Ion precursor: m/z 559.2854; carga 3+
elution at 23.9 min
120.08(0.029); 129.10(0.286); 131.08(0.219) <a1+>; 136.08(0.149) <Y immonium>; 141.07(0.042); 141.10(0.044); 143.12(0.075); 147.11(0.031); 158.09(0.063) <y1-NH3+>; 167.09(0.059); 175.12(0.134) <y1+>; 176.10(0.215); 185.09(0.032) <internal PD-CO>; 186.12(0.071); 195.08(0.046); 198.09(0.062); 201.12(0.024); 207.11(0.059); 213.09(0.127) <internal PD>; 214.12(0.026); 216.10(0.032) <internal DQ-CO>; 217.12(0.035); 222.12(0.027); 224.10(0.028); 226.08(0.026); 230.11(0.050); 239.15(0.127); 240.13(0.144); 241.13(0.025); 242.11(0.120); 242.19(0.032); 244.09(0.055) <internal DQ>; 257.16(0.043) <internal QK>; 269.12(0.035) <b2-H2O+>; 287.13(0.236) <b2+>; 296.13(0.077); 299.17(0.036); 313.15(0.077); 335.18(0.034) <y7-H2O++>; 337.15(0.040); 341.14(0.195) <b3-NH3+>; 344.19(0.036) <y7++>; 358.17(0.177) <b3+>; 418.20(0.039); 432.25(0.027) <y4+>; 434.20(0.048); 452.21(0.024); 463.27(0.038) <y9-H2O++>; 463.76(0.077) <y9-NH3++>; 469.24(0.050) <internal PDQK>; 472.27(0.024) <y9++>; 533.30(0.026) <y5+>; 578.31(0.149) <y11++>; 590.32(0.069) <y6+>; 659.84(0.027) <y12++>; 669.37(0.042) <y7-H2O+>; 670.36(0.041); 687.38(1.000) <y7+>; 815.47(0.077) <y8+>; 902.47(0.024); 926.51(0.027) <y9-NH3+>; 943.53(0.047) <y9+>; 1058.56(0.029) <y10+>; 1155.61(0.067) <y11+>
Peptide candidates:
  (cam)-TQAYPDQKPGTSGLR - 75%
Precursor neutral mass: 1674.834 Da

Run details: The protein sample was treated with trypsin for digestion. Dissociation method: HCD.